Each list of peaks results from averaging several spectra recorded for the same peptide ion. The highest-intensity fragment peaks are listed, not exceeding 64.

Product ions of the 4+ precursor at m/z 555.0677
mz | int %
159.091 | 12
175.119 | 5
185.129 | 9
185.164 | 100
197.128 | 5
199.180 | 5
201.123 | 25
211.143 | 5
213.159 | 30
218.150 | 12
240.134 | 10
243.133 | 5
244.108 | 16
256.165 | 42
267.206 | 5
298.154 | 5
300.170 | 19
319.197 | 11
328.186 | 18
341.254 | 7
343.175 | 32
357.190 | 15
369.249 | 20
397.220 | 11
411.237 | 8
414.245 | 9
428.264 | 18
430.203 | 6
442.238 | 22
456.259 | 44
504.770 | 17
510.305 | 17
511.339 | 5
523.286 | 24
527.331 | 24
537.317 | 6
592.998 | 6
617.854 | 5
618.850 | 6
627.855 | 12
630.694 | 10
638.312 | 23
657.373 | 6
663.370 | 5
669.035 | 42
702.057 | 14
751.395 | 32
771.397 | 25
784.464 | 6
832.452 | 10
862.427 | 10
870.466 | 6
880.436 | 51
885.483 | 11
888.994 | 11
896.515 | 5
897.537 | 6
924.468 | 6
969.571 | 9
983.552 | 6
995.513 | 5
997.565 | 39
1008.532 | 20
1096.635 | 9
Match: LVDLIGRTDLLKELDGFTAK
ID confidence: secure
PTMs: none; Molecular formula: C100H169N25O31; Calculated monoisotopic mass: 2216.2416 Da; Matched intensity: 50%; Backbone bonds with an ion: 14 of 19; Source protein: Glutamate synthase [NADPH] large chain (gltB, P09831); Position in protein: 1159-1178
Fragment annotation: [(185.164, "a2"), (201.123, "y2-NH3"), (213.159, "b2"), (218.150, "y2"), (243.133, "internal EL"), (319.197, "y3"), (328.186, "b3"), (428.264, "internal IGRT"), (430.203, "internal GRTD"), (504.770, "y9^2"), (523.286, "y5"), (592.998, "y16^3"), (617.854, "y11^2"), (630.694, "y17^3"), (638.312, "y6"), (669.035, "y18^3"), (702.057, "y19^3"), (751.395, "y7"), (832.452, "y15^2"), (862.427, "y8-H2O"), (880.436, "y8"), (888.994, "y16^2"), (983.552, "b9"), (1008.532, "y9"), (1096.635, "b10")]

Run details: The sample was sourced from Escherichia coli. Fragmentation | HCD.